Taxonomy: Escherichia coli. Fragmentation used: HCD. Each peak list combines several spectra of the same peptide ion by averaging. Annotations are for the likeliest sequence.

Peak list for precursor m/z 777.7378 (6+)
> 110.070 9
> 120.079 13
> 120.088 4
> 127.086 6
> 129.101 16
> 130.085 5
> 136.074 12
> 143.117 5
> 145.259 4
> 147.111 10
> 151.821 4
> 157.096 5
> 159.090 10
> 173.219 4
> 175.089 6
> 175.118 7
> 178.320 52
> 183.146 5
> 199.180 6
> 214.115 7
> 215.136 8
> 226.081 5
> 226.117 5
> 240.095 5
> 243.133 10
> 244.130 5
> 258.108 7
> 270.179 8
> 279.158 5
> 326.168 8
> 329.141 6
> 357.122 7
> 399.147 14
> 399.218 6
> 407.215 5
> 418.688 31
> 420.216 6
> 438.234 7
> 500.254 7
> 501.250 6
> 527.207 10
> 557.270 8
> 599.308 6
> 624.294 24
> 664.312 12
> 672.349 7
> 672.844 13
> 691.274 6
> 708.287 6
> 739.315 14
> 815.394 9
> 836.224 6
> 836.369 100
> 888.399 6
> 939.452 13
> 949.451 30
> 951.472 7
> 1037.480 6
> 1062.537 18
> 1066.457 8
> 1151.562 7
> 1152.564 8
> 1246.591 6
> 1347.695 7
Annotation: y_1+ +K (147.111) | y_3+ +QY (438.234) | y_5+ +GE (624.294) | y_6+ +D (739.315) | y_7+ +P (836.369) | y_7++ (418.688) | y_8+ +L (949.451) | y_9+ +I (1062.537) | b_2+ +EQ (258.108) | y_1-H2O+ (129.101) | y_1-NH3+ (130.085) | y_3-H2O+ (420.216) | b_2-H2O+ (240.095) | int(GVL) (270.179) | int(LPD) (326.168) | int(EQA) (329.141) | int(PDGE) (399.147) | int(GVLE) (399.218) | int(PDGEQ) (527.207) | Imm-Y (136.074)
Best hit: EQVM[+15.9949]LVTN[+0.9840]ETLAPLYLDKVRGVLEQAGVN[+0.9840]VDSVILPDGEQYK
Assignment confidence: 60%